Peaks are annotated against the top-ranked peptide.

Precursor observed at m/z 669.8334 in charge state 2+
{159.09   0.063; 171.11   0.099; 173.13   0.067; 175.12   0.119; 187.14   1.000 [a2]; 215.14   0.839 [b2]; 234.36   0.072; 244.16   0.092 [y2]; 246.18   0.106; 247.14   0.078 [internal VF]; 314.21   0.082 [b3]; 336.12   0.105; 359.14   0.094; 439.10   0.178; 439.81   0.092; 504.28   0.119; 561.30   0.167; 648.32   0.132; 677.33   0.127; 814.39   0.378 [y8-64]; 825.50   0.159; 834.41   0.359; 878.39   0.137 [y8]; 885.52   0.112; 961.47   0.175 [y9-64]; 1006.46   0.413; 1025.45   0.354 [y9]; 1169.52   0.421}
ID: TLVFSDGLDM(+15.99)PK [0.90]
Modified residues: oxidation on M10
Precursor mass error: -1.1 ppm
Explained intensity: 51%
Bonds covered: 4 of 11
Species: Pseudomonas aeruginosa
Neutral mass: 1337.652 Da
Another precursor seems to contribute: VAYGDWSGELSR, charge 2, m/z 670.31; its peaks: 171.11 b2 | 175.12 y1 | 561.30 y5 | 834.41 y7 | 1006.46 y9 | 1169.52 y10

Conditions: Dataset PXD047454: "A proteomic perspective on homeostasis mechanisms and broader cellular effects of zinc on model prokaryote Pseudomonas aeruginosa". The specimen is from Pseudomonas aeruginosa PAO1. Recorded for this sample: material: cells; medium: M9 minimal medium; time: 16 h (mid-log phase). Peptides were produced with trypsin as the protease. Instrument of acquisition: Q Exactive.